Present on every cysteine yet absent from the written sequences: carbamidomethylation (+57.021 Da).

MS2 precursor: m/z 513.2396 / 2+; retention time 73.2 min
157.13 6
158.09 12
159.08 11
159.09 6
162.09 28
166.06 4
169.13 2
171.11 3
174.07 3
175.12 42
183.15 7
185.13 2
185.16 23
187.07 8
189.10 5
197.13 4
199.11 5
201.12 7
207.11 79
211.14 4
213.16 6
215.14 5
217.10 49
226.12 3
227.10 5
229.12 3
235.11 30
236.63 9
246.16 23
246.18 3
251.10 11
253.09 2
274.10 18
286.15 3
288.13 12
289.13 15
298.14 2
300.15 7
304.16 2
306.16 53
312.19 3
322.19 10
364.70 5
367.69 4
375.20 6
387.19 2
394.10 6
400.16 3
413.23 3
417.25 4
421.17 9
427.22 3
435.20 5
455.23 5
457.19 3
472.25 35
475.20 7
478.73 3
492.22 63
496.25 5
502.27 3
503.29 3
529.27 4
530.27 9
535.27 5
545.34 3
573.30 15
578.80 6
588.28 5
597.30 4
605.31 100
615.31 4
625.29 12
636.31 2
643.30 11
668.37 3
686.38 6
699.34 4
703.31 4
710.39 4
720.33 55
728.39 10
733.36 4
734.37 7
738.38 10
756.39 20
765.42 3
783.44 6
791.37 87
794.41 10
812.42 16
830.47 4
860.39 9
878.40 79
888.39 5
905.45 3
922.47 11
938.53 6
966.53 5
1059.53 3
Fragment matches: y1 = 175.12, y2 = 306.16, y3 = 435.20, y4 = 492.22, y5 = 605.31, y7 = 791.37, y8 = 878.40, b2 = 235.11, b4 = 421.17, y1-17 = 158.09, y2-17 = 289.13, y4-17 = 475.20, y5-17 = 588.28, y6-17 = 703.31, y7-18^2+ = 387.19, y8-18 = 860.39, b2-18 = 217.10, b3-18 = 288.13, a2 = 207.11, int(SA) = 159.08, int(LG) = 171.11, int(AD) = 187.07, int(DL-28) = 201.12, int(DL) = 229.12, int(SAD) = 274.10, int(ADL) = 300.15
Interpretation: FSADLGEMR - confident
Modified residues: none; Elemental formula: C43H68N12O15S; Precursor mass error: -0.1 ppm; Intensity explained: 57%; Protein: Glucose-6-phosphate isomerase (pgi, Q5LRS9); Position in protein: 31-39; Taxon: Ruegeria pomeroyi; Neutral mass: 1024.465 Da

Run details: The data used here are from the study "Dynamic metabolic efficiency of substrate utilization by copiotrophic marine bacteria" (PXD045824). Species listed for the study: Alteromonas macleodii and Ruegeria pomeroyi DSS-3. Conditions of this sample: strain: DSS-3; material: cells; medium: acetate. Proteolysis: trypsin. The measurements were made on Orbitrap Fusion.